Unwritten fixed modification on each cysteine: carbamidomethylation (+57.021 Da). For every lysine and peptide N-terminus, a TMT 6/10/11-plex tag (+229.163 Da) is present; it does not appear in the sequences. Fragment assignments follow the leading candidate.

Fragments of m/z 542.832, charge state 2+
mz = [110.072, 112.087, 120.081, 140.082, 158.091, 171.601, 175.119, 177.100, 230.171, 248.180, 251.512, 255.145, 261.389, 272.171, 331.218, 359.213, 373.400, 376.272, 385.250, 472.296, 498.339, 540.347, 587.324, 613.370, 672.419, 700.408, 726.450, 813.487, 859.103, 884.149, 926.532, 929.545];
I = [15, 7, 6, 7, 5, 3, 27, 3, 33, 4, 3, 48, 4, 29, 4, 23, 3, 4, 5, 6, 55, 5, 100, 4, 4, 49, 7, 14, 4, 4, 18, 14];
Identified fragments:
ion	m/z
y1	175.119
y2	272.171
y4	498.339
y5	613.370
y6	726.450
b1	359.213
b2	472.296
b3	587.324
b4	700.408
b5	813.487
y1-17	158.091
y2-17	255.145
a1	331.218
immonium R-17	112.087
cleaved tag	230.171
Candidates:
#1 EIDLIPR	99%
PTMs: only the fixed ones
Elemental formula: C46[13C]4H86N11[15N]O14
Intensity explained: 79%
Source protein: TGF-beta receptor type-1 (TGFBR1, P36897)
Protein positions: 74-80
Organism: Homo sapiens
Precursor neutral mass: 1083.649 Da
Cleavage: one end was not made by the enzyme

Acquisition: Organism: Homo sapiens. Sample details: material: lysate mix of HEK293, K-562, HepG2 cells and placenta; method: kinobeads pull-down, TMT labelled. The sample was digested using trypsin.